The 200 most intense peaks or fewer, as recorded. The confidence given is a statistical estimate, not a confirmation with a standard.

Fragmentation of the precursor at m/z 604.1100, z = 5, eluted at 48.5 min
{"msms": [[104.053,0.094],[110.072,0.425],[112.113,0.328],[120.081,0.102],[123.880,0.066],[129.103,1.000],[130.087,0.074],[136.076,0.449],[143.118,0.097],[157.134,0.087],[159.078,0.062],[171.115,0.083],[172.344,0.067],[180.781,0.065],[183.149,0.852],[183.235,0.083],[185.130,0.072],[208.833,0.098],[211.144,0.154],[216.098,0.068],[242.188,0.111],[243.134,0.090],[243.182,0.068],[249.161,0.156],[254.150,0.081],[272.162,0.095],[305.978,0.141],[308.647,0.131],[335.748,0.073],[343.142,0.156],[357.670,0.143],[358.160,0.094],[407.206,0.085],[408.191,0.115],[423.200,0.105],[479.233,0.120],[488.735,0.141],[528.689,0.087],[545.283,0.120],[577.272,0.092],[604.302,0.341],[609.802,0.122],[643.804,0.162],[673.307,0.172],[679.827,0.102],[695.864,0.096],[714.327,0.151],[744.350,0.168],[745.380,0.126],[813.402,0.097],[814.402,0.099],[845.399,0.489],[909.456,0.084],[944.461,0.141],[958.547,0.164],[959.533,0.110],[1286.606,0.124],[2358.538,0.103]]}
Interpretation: [Delta:H(2)C(2)]-ALNDHHVYLEGTLLKPNMVTAGHAC[Carbamidomethyl]TK
Certainty: 85%
Monoisotopic mass: 3015.5059 Da; Matched intensity: 71%; Bonds covered: 16 of 26; Source protein: Fructose-bisphosphate aldolase B (ALDOB, P05062); Residues: 216-242; Protein's organism: Homo sapiens; Neutral mass: 3015.514 Da; Stretches of unproven order: A1-L2, N3-H5, G11-L13, L14-K15, P16-M18, C25-K27
Assigned peaks: 104.053 imm(M), 110.072 imm(H), 129.103 y1-H2O, 130.087 y1-NH3, 136.076 imm(Y), 159.078 int. GT, 183.149 a2, 211.144 b2, 242.188 int. LK, 243.134 int. LE, 254.150 int. GTL-H2O, 272.162 int. GTL, 308.647 y5^2, 343.142 int. PNM, 357.670 b6^2, 407.206 b7^2, 408.191 y3, 423.200 y8^2, 479.233 y4, 488.735 b8^2, 545.283 b9^2, 577.272 b5, 609.802 b10^2, 643.804 y12^2, 673.307 y6, 679.827 b12-H2O^2, 714.327 b6, 744.350 y7, 745.380 b13^2, 813.402 b7, 814.402 b7+i, 845.399 y8, 944.461 y9, 1286.606 y12

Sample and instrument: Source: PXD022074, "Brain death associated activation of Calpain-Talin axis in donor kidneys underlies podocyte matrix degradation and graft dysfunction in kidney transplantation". Biological source: Homo sapiens. Recorded for this sample: run type: fraction series; material: kidney cortex biopsy, pooled; fraction: gel slice 15. Proteins were digested with trypsin. The instrument was Q Exactive HF.